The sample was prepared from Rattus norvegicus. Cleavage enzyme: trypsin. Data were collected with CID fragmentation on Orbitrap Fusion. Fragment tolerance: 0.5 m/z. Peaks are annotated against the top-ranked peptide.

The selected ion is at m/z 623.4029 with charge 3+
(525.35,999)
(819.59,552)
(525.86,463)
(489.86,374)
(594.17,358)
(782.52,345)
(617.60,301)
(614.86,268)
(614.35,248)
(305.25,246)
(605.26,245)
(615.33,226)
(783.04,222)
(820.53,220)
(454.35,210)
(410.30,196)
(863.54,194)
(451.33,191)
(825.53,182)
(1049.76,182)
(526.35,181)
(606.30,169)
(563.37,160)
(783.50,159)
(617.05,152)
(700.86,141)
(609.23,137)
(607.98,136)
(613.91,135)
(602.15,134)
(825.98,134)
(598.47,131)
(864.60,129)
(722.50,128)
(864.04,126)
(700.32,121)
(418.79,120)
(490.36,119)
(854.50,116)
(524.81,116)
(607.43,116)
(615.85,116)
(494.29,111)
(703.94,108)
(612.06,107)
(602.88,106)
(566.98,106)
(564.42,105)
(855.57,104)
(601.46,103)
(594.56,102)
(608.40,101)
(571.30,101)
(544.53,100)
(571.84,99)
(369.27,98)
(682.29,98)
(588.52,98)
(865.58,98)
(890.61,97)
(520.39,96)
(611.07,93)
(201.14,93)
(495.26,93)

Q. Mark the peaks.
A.
369.27 → b1²⁺
410.30 → y5²⁺
418.79 → b2²⁺
451.33 → y1
454.35 → b3²⁺
489.86 → b4²⁺
525.35 → b5²⁺
617.60 → prec-H2O³⁺
722.50 → y4
819.59 → y5
820.53 → y5 iso1
890.61 → y6
1049.76 → b5

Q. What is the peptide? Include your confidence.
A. (itraq8)-K(itraq8)VAAAPGTLK(itraq8)
Estimated confidence: 0.99
Other candidates: none found

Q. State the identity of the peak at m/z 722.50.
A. What appears at m/z 722.50 is y4, namely the last 4 residues (GTLK), charge 1+.